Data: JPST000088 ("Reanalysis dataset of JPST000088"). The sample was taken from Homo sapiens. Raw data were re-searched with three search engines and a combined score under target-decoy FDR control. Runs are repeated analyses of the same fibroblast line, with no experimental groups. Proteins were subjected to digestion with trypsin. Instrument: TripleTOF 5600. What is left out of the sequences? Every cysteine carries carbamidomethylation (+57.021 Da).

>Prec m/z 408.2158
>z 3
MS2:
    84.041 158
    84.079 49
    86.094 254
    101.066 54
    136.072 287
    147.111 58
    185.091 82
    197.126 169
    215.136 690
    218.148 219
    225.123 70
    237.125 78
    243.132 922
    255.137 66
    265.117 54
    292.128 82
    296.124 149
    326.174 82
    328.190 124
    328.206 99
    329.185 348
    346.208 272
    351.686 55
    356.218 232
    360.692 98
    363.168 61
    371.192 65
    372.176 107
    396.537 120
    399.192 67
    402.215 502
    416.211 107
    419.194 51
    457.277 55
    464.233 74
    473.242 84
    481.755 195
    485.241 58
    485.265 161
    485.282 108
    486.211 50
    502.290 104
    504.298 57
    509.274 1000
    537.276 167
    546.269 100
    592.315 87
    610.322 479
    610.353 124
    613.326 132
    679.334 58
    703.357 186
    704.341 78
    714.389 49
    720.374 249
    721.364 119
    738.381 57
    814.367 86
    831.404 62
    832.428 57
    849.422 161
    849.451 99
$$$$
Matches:
#1 LELEQTYQAK	near certain
Calculated mass: 1221.6241 Da
Mass error: +1.2 ppm
Explained intensity: 69%
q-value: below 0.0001
Protein: Lamin-B2 (LMNB2, Q03252)
Order not shown by the fragments: L1-E2
Fragment ions: 86.09 imm L/I, 101.07 y2-NH3^2, 147.11 y1, 215.14 a2, 218.15 y2, 225.12 b2-H2O, 237.13 int. TY-CO, 243.13 b2, 255.14 y4^2, 265.12 int. TY, 292.13 int. YQ, 329.19 y3-NH3, 346.21 y3, 356.22 b3, 360.69 y6-H2O^2, 363.17 int. YQA, 371.19 int. LEQ, 372.18 int. ELE, 402.22 precursor-H2O^3, 481.76 y8-H2O^2, 485.27 b4, 509.27 y4, 546.27 y9-H2O^2, 592.32 y5-H2O, 610.32 y5, 613.33 b5, 720.37 y6-H2O, 721.36 y6-NH3, 738.38 y6, 849.42 y7-H2O